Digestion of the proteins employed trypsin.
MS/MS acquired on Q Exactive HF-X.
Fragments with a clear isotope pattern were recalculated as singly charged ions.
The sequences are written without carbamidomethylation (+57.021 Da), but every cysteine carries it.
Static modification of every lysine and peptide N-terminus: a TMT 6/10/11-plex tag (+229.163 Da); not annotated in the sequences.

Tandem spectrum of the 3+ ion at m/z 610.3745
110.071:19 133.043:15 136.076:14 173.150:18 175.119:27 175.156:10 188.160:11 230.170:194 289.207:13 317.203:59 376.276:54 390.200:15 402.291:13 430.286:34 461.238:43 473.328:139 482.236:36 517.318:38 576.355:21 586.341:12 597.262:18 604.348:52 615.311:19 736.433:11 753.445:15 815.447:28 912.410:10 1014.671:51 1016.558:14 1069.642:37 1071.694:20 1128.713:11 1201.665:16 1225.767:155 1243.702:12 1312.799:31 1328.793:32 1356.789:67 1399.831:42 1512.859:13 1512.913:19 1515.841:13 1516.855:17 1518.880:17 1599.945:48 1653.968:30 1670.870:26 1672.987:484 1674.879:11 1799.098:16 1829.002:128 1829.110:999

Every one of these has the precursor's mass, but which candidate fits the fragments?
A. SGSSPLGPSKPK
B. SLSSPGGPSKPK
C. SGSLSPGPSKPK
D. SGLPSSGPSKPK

Answer B: SLSSPGGPSKPK.

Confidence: 0.99
Labelled peaks:
376.276,y1
473.328,y2
1014.671,y5
1071.694,y6
1128.713,y7
1225.767,y8
1312.799,y9
1399.831,y10
1512.913,y11
317.203,b1
430.286,b2
517.318,b3
604.348,b4
815.447,b7
1356.789,b10
586.341,b4-18
289.207,a1
402.291,a2
576.355,a4
1328.793,a10
1829.110,p
753.445,int PGGPSK
230.170,tag ion